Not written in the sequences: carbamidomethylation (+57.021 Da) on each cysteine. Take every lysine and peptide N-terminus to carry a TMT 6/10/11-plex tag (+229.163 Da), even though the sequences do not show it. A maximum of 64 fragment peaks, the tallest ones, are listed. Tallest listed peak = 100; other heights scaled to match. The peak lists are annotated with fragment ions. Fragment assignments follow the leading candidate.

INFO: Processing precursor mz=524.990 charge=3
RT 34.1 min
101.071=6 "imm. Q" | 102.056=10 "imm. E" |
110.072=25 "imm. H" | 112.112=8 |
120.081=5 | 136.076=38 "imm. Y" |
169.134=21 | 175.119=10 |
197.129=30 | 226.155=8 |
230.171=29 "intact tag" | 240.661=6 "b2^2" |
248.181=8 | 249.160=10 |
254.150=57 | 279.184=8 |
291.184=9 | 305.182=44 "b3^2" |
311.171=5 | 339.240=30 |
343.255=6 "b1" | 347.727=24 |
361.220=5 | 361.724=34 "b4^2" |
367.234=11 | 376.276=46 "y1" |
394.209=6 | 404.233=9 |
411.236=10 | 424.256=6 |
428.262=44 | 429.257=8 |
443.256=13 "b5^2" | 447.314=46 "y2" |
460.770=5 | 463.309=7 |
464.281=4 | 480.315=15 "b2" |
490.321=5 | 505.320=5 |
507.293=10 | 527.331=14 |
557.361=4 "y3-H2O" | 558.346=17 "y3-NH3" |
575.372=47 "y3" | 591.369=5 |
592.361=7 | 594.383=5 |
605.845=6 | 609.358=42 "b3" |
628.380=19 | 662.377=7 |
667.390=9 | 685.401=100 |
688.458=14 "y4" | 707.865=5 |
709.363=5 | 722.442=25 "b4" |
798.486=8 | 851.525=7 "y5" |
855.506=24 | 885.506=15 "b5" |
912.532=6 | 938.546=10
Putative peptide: LHEIYIQAK
Estimated confidence: 99%
PTMs: only the fixed ones | Molecular formula: C68[13C]8H123N15[15N]2O18 | Share of listed intensity explained: 45% | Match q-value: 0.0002 | Precursor neutral mass: 1571.948 Da | Order not shown by the fragments: none

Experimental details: The sample was obtained from Rattus norvegicus. Proteins were subjected to digestion with trypsin. The instrument was Q Exactive HF, and the fragmentation method was HCD.